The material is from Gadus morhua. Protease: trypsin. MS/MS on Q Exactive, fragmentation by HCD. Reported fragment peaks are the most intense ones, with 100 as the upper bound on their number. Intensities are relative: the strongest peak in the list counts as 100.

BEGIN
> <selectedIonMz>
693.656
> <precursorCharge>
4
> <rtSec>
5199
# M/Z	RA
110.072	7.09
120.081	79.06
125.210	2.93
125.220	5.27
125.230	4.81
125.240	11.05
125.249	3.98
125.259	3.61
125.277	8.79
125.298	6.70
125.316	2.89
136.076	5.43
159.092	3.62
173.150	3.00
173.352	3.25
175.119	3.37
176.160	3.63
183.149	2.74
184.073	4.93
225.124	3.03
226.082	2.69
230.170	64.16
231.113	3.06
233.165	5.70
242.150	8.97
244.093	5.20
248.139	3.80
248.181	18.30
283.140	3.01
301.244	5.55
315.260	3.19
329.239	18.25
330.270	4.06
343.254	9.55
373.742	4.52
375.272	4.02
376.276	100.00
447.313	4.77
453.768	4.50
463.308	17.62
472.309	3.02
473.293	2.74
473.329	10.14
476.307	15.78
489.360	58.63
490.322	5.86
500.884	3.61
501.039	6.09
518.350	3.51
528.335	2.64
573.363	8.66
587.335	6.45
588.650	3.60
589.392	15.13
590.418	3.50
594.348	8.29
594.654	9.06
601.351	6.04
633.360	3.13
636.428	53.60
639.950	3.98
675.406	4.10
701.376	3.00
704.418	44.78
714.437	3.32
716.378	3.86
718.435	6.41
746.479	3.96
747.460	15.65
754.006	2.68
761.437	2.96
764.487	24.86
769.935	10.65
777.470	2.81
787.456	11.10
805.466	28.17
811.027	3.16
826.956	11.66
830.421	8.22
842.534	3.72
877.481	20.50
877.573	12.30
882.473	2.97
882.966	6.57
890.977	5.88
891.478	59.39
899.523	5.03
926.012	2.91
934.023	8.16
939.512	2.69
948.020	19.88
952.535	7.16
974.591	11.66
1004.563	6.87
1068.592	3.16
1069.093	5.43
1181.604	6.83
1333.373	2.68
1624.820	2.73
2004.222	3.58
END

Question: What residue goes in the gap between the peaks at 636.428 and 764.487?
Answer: Gap: 128.059 | Match: glutamine (Q) | Residue mass: 128.059

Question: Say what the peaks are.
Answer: 120.08 F immonium; 226.08 NE-H2O internal; 230.17 cleaved tag; 242.15 LQ internal; 244.09 NE internal; 301.24 a1; 329.24 b1; 376.28 y1; 472.31 K[TMT6plex]N internal; 473.29 DK[TMT6plex] internal; 476.31 b2; 489.36 y2; 587.34 NDK[TMT6plex] internal; 589.39 b3; 601.35 K[TMT6plex]NE internal; 636.43 y3; 701.38 NDK[TMT6plex]N internal; 704.42 b4; 714.44 K[TMT6plex]NEI internal; 716.38 DK[TMT6plex]NE internal; 746.48 y4-H2O; 747.46 y4-NH3; 764.49 y4; 769.94 b9 2+; 777.47 a5; 787.46 b5-H2O; 805.47 b5; 826.96 b10 2+; 877.57 y5; 882.47 b11-H2O 2+; 882.97 b11-NH3 2+; 891.48 b11 2+; 939.51 b12-NH3 2+; 948.02 b12 2+; 952.54 b6; 1004.56 b13 2+; 1068.59 b14 2+; 1069.09 b14 2+ isotope; 1181.60 b8

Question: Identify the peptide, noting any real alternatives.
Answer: [TMT6plex]-VFLDTFNDK[TMT6plex]NEILQFIK[TMT6plex] (prob. 99%)

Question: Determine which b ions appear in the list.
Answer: b1, b2, b3, b4, b5, b6, b8, b9, b10, b11, b12, b13 and b14.